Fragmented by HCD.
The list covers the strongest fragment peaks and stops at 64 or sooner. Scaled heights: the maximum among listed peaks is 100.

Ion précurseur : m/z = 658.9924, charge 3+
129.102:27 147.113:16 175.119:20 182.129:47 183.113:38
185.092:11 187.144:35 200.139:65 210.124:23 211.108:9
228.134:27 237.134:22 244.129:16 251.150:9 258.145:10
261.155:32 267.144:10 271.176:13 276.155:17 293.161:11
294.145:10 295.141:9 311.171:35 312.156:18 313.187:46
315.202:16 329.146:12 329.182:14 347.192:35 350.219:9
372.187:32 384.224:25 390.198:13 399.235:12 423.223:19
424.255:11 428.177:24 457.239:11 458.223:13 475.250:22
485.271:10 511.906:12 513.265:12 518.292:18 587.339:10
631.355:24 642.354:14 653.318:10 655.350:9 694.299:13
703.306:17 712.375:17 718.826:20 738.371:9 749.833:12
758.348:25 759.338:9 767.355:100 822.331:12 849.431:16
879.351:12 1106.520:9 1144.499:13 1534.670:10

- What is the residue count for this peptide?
  Peptide length = 17 residues.

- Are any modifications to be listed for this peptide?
  Nope.

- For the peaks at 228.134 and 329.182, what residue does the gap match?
  The gap equals 101.048 and corresponds to threonine (T), which has a residue mass of 101.048.

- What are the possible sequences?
  #1 QVTIPSQDQEHGHKENK	99%

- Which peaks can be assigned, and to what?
  147.113 y1 | 261.155 y2 | 390.198 y3 | 518.292 y4 | 655.350 y5 | 712.375 y6 | 849.431 y7 | 718.826 y12++ | 767.355 y13++ | 228.134 b2 | 329.182 b3 | 129.102 y1-H2O | 244.129 y2-NH3 | 372.187 y3-H2O | 758.348 y13-H2O++ | 210.124 b2-H2O | 211.108 b2-NH3 | 311.171 b3-H2O | 312.156 b3-NH3 | 424.255 b4-H2O | 200.139 a2 | 653.318 precursor-NH3+++ | 185.092 internal-PS | 258.145 internal-KE | 428.177 internal-PSQD

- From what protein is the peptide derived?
  Semenogelin-2 (SEMG2, Q02383), residues 449 to 465.